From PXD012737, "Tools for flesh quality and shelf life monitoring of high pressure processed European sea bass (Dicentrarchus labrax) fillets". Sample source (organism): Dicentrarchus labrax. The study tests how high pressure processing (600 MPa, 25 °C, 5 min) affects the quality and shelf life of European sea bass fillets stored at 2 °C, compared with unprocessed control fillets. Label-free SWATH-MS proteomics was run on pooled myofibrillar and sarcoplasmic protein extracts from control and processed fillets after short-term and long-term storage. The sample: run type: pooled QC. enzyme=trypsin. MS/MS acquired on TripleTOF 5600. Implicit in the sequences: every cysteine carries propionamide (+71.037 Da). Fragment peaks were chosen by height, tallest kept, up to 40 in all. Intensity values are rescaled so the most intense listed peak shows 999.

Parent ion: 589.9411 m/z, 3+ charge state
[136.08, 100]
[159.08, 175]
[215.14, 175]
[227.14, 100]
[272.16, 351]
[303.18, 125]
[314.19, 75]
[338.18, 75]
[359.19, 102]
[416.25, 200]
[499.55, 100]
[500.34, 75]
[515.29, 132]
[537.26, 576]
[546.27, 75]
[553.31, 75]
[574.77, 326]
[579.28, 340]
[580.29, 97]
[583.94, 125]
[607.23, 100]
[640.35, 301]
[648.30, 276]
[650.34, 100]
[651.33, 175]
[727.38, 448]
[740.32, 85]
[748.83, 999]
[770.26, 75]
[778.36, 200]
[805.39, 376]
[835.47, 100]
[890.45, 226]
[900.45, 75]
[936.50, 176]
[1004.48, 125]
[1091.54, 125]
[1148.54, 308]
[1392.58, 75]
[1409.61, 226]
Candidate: SALSNM(+15.99)GSNYSSHLQR
Est. probability: 99%
Elemental formula: C71H114N24O27S | Mass error: +0.5 ppm | Share of listed intensity explained: 70% | Bond coverage: 13 of 15 | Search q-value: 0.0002 | Protein's organism: Dicentrarchus labrax | Neutral mass: 1766.801 Da | Residues the ladder does not order: S1-A2, Q15-R16
Annotated peaks:
[136.08, 100] = imm(Y)
[159.08, 175] = b2
[215.14, 175] = ?
[227.14, 100] = ?
[272.16, 351] = b3
[303.18, 125] = y2
[314.19, 75] = ?
[338.18, 75] = SHL internal
[359.19, 102] = b4
[416.25, 200] = y3
[499.55, 100] = y13+++
[500.34, 75] = ?
[515.29, 132] = ?
[537.26, 576] = y9-H2O++
[546.27, 75] = y9++
[553.31, 75] = y4
[574.77, 326] = y10++
[579.28, 340] = ?
[580.29, 97] = ?
[583.94, 125] = prec-H2O+++
[607.23, 100] = ?
[640.35, 301] = y5
[648.30, 276] = y11++
[650.34, 100] = ?
[651.33, 175] = ?
[727.38, 448] = y6
[740.32, 85] = y13-NH3++
[748.83, 999] = y13++
[770.26, 75] = ?
[778.36, 200] = ?
[805.39, 376] = ?
[835.47, 100] = ?
[890.45, 226] = y7
[900.45, 75] = ?
[936.50, 176] = ?
[1004.48, 125] = y8
[1091.54, 125] = y9
[1148.54, 308] = y10
[1392.58, 75] = y12-NH3
[1409.61, 226] = y12